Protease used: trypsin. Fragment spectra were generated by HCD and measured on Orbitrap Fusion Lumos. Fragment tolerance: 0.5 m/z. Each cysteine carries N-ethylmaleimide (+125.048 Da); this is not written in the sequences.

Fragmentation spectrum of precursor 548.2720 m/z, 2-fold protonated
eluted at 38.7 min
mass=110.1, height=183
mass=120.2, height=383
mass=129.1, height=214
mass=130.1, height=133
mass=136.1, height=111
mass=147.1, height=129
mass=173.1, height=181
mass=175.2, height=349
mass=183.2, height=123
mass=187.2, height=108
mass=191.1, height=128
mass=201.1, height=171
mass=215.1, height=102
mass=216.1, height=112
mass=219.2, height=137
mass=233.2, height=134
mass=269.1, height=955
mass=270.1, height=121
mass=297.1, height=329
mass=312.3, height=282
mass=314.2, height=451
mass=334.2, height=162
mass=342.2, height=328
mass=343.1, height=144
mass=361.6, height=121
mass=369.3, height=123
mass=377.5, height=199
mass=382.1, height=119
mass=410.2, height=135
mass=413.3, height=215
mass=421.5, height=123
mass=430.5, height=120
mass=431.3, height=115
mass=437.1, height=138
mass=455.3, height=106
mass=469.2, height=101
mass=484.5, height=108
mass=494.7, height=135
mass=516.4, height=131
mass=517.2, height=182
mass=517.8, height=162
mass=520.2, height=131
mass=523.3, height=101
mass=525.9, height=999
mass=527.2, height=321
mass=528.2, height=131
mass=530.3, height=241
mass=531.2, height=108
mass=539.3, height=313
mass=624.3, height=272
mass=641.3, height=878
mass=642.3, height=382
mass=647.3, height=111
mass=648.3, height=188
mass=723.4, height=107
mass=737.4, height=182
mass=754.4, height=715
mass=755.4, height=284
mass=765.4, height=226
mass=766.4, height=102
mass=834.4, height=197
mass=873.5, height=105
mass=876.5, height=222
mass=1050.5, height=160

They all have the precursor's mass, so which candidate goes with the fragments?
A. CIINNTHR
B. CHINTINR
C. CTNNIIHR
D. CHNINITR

A
The b and y ions that match come to 9 for A, 2 for B, 4 for C and 3 for D.

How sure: confident
Labelled peaks:
  110.1 immonium H
  175.2 y1
  201.1 a1
  312.3 y2 or y5-H2O^2+
  314.2 a2
  342.2 b2
  413.3 y3
  455.3 b3
  539.3 prec-H2O^2+
  624.3 y5-NH3
  641.3 y5
  642.3 y5 13C
  737.4 y6-NH3
  754.4 y6
  755.4 y6 13C